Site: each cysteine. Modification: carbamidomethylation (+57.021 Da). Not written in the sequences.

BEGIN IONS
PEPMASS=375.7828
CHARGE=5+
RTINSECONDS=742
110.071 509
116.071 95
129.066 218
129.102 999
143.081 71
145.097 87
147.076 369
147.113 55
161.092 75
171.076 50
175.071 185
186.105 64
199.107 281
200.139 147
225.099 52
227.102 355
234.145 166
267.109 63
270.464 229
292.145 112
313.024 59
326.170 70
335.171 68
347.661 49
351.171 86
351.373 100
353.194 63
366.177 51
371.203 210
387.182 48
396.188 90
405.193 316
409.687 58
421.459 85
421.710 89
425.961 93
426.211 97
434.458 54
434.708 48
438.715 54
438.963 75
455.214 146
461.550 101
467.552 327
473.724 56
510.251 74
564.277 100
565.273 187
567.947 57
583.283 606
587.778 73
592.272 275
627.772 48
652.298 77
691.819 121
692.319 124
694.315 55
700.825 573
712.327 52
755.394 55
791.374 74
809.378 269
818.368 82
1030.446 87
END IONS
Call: SSTAKPEVEHPEPDHSK, 99%
Theoretical neutral mass: 1873.8806 Da | Precursor error: -1.6 ppm | Bond coverage: 12 of 16 | Taxon: Homo sapiens | Neutral mass: 1873.878 Da | Residues whose order the peaks leave open: T3-A4, V8-E9, P13-D14
Matched peaks:
m/z 147.113: y(1)
m/z 234.145: y(2)
m/z 371.203: y(3)
m/z 186.105: y(3)++
m/z 583.283: y(5)
m/z 292.145: y(5)++
m/z 712.327: y(6)
m/z 809.378: y(7)
m/z 405.193: y(7)++
m/z 270.464: y(7)+++
m/z 473.724: y(8)++
m/z 587.778: y(10)++
m/z 652.298: y(11)++
m/z 700.825: y(12)++
m/z 467.552: y(12)+++
m/z 510.251: y(13)+++
m/z 175.071: b(2)
m/z 129.102: y(1)-H2O
m/z 353.194: y(3)-H2O
m/z 565.273: y(5)-H2O
m/z 694.315: y(6)-H2O
m/z 347.661: y(6)-H2O++
m/z 791.374: y(7)-H2O
m/z 396.188: y(7)-H2O++
m/z 691.819: y(12)-H2O++
m/z 147.076: a(2)
m/z 199.107: int(PE-CO)
m/z 200.139: int(AK)
m/z 225.099: int(HS)
m/z 227.102: int(PE)
m/z 267.109: int(EH)
m/z 326.170: int(PEV)
m/z 366.177: int(VEH)
m/z 455.214: int(PEVE)
m/z 592.272: int(PEVEH)
m/z 110.071: immonium H
m/z 692.319: y(12)-H2O++ 13C

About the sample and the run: The sample material stems from Homo sapiens. Peptides were generated by digestion with trypsin. The method of fragmentation was HCD.